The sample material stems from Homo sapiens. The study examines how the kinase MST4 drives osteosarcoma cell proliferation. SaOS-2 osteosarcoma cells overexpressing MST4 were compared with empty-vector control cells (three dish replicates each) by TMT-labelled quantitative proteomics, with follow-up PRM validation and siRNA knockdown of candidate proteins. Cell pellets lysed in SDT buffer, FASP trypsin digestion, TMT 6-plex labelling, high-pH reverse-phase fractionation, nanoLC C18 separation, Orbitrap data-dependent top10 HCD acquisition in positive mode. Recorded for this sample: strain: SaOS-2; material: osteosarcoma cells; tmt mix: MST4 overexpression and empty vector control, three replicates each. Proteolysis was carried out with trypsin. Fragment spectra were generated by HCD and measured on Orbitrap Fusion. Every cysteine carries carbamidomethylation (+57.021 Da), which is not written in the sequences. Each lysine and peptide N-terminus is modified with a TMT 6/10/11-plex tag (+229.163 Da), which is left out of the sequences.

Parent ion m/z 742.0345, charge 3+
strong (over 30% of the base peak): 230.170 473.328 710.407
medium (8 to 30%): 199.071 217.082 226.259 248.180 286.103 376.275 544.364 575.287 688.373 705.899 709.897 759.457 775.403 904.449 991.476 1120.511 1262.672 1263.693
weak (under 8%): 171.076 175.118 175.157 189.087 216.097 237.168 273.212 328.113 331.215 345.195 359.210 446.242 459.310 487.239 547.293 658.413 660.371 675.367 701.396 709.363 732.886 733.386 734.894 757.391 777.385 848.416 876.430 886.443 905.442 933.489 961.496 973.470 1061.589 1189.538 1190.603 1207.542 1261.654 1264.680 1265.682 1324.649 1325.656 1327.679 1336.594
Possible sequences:
#1 SEEISESESEETNAPK | confident
PTMs: only the fixed ones
Elemental formula: C86[13C]8H152N20[15N]2O39
Monoisotopic mass: 2223.0796 Da
Precursor error: +0.9 ppm
Explained intensity: 54%
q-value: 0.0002
Taxon: Homo sapiens
Observed mass: 2223.082 Da
Residues whose order the peaks leave open: S1-E2
Annotated peaks: SE-CO internal = 189.087; SE-H2O internal = 199.071; TN internal = 216.097; SE internal = 217.082; cleaved tag = 230.170; y2^2 = 237.168; y1 = 376.275; b2 = 446.242; y2 = 473.328; y3 = 544.364; a3 = 547.293; b3 = 575.287; y4 = 658.413; a4 = 660.371; b4 = 688.373; b5-H2O = 757.391; y5 = 759.457; b5 = 775.403; b6-H2O = 886.443; b6 = 904.449; b7-H2O = 973.470; b7 = 991.476; b8 = 1120.511; b9-H2O = 1189.538; b9 = 1207.542; b10 = 1336.594